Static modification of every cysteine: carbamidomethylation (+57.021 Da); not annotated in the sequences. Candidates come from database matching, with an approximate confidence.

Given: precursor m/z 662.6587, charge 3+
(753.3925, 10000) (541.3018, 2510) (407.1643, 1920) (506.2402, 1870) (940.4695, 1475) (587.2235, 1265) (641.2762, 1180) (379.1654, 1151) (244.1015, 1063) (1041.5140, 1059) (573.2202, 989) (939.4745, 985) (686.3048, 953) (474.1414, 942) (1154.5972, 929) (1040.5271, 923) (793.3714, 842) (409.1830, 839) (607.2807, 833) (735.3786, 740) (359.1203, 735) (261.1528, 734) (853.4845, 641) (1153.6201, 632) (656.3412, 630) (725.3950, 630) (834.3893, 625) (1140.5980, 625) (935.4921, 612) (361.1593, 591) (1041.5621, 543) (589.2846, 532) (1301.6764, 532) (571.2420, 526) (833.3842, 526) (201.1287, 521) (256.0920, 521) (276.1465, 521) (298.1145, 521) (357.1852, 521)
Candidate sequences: {"VDDENLFLTWPDGHVTK": "99%"}
Mods: none
Formula: C90H132N22O29
Monoisotopic mass: 1984.9531 Da
Explained intensity: 45%
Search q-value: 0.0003
Measured neutral mass: 1984.954 Da
Order taken from the database: V1-N5, D12-K17
Labelled peaks:
- y(6), 656.34
- y(7), 753.39
- y(8), 939.47
- y(9), 1040.53
- y(10), 1153.62
- b(5), 573.22
- b(6), 686.30
- b(7), 833.38
- y(7)-H2O, 735.38
- internal DEN, 359.12
- internal DGHV, 409.18
- internal PDGHV, 506.24

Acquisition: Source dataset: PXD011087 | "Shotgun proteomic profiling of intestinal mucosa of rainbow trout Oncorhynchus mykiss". This one is from Oncorhynchus mykiss. Experimental condition: material: posterior intestinal mucosa; treatment: Yersinia ruckeri biotype 2 (A7959-11) bath exposure; time: 3 days post exposure; extract: FASP tryptic digest. Digestion of the proteins employed trypsin. The instrument was TripleTOF 5600.